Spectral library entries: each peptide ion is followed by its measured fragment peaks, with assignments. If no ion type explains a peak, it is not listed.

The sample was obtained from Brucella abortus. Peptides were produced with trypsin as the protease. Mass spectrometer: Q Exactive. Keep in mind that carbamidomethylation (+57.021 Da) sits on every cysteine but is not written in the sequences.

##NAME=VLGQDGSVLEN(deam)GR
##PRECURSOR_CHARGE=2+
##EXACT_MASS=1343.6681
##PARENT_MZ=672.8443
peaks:
171.1134 = 4.0 int. LG
175.1199 = 6.9 y1
185.1654 = 80.8 a2
186.0887 = 14.3 int. GQ
213.1602 = 43.1 b2
226.1183 = 5.2 int. GSV-H2O
232.1408 = 89.4 y2
244.1288 = 27.5 int. GSV
270.1824 = 6.7 b3
299.1721 = 6.4 int. LGQ
301.1145 = 6.8 int. GQD
347.1685 = 38.0 y3
513.2664 = 4.9 b5
529.2496 = 11.9 y10-H2O²⁺
589.2957 = 38.5 y5
688.3674 = 26.5 y6
775.3914 = 17.5 y7
832.4147 = 53.1 y8
947.4427 = 78.6 y9
1115.5088 = 6.5 y11-NH3
1132.5277 = 100.0 y11
$$$$
Probability correct: 0.99

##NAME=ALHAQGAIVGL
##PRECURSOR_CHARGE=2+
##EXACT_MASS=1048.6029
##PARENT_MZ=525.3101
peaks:
132.1025 = 49.8 y1
189.1237 = 68.3 y2
270.1824 = 4.7 y3-H2O
288.1935 = 14.3 y3
322.1877 = 25.2 b3
393.2251 = 18.1 b4
521.2847 = 19.6 b5
578.3068 = 29.2 b6
621.3478 = 18.8 a7
649.3434 = 100.0 b7
734.4353 = 23.4 a8
762.4255 = 92.6 b8
861.4939 = 8.5 b9
$$$$
Probability correct: 0.99

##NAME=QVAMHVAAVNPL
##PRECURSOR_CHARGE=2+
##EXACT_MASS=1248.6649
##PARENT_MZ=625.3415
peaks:
200.1392 = 6.7 a2
229.1553 = 100.0 y2
326.1707 = 5.1 y3-NH3
343.1974 = 5.9 y3
360.1864 = 2.2 b7-H2O²⁺
395.7093 = 7.9 b8-H2O²⁺
439.2126 = 2.7 int. VAMH
549.2581 = 5.7 b5-H2O
550.2462 = 13.2 b5-NH3
567.2698 = 9.1 b5
638.3475 = 1.9 a6
648.3260 = 4.3 b6-H2O
649.3104 = 11.4 b6-NH3
666.3394 = 11.2 b6
719.3684 = 2.6 b7-H2O
720.3545 = 16.0 b7-NH3
737.3806 = 9.6 b7
790.4003 = 4.9 b8-H2O
791.3904 = 18.3 b8-NH3
808.4169 = 13.5 b8
889.4718 = 4.3 b9-H2O
890.4583 = 9.2 b9-NH3
907.4841 = 11.1 b9
1003.5102 = 7.1 b10-H2O
1004.5078 = 12.7 b10-NH3
1021.5285 = 8.5 b10
$$$$
Probability correct: 0.99

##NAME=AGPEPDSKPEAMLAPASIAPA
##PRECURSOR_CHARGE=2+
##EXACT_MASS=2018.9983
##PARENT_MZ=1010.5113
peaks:
169.0977 = 18.3 y2-H2O
187.1081 = 76.8 y2
227.1038 = 14.9 int. PE
238.1192 = 31.2 int. PAS-H2O
256.1294 = 22.8 int. PAS
258.1454 = 19.8 y3
284.1233 = 3.1 int. GPE
298.1408 = 3.4 int. PEA
327.1667 = 9.6 a4
355.1628 = 17.1 b4
369.2135 = 9.0 int. PASI
428.2136 = 7.0 int. PDSK
440.2515 = 23.6 y5-H2O
511.2843 = 2.8 y6-H2O
605.7764 = 5.3 b12²⁺
613.2999 = 6.6 int. PEAMLA
626.3533 = 6.7 y7
662.3195 = 8.5 b13²⁺
697.8366 = 14.4 b14²⁺
781.8790 = 3.0 b16²⁺
782.3729 = 19.3 b8
816.3885 = 6.6 b17-H2O²⁺
825.3915 = 3.2 b17²⁺
1079.4946 = 6.2 b11
1210.5406 = 9.0 b12
1295.6273 = 6.9 a13
1323.6331 = 22.4 b13
1376.6481 = 8.5 b14-H2O
1394.6660 = 100.0 b14
1562.7592 = 3.4 b16
1649.7765 = 6.4 b17
1762.8652 = 10.6 b18
1815.8889 = 2.6 b19-H2O
1833.9120 = 16.5 b19
$$$$
Probability correct: 0.99

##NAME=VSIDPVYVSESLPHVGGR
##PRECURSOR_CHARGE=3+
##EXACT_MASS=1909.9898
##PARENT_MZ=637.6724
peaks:
136.0761 = 15.3 immonium Y
175.1194 = 6.0 y1
187.1077 = 32.2 b2
282.1819 = 7.8 b3-H2O
289.1619 = 21.2 y3
311.6769 = 14.3 y6²⁺
312.1567 = 19.0 int. DPV
316.1504 = 22.1 int. SID
360.1939 = 27.1 int. PVY
388.2323 = 7.4 y4
415.2208 = 7.9 b4
459.2614 = 6.1 int. PVYV
475.2215 = 7.6 int. DPVY
519.7710 = 22.0 y10²⁺
569.3054 = 8.4 y11²⁺
622.3471 = 100.0 y6
650.8346 = 18.9 y12²⁺
735.4256 = 7.7 y7
748.8954 = 6.0 y14²⁺
822.4608 = 29.4 y8
951.4995 = 17.1 y9
1038.5360 = 92.6 y10
1137.6104 = 40.1 y11
1300.6733 = 37.7 y12
$$$$
Probability correct: 0.99